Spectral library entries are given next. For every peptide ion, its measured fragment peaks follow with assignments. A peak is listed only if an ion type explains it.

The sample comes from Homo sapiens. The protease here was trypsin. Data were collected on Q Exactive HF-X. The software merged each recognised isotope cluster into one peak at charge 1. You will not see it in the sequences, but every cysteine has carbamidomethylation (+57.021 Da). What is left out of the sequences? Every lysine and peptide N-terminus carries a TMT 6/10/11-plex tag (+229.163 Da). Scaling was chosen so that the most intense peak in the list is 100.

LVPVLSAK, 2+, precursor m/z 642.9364
<pre>
1284.870|25 parent
942.622|7 y7
843.553|52 y6
746.501|5 y5
647.432|16 y4
638.447|5 b4
534.347|23 y3
447.314|11 y2
442.324|48 b2
414.329|15 a2
376.277|26 y1
343.255|87 b1
315.260|31 a1
310.214|3 internal PVL
230.171|100 tag ion
197.129|10 internal VP
169.134|7 internal VP-28
</pre>
How sure: very strong

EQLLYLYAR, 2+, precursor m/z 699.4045
<pre>
1397.803|55 parent
1039.598|10 y8
989.590|9 b6
911.540|5 y7
876.506|28 b5
798.455|6 y6
713.442|38 b4
685.369|6 y5
600.357|27 b3
572.362|8 a3
487.273|22 b2
392.194|9 y3-17
390.240|4 internal LLY
359.214|17 b1
331.219|12 a1
246.157|6 y2
230.171|100 tag ion
229.130|9 y2-17
175.120|58 y1
158.093|12 y1-17
136.076|72 imm. Y
112.087|8 imm. R-17
102.055|11 imm. E
101.071|9 imm. Q
</pre>
How sure: very strong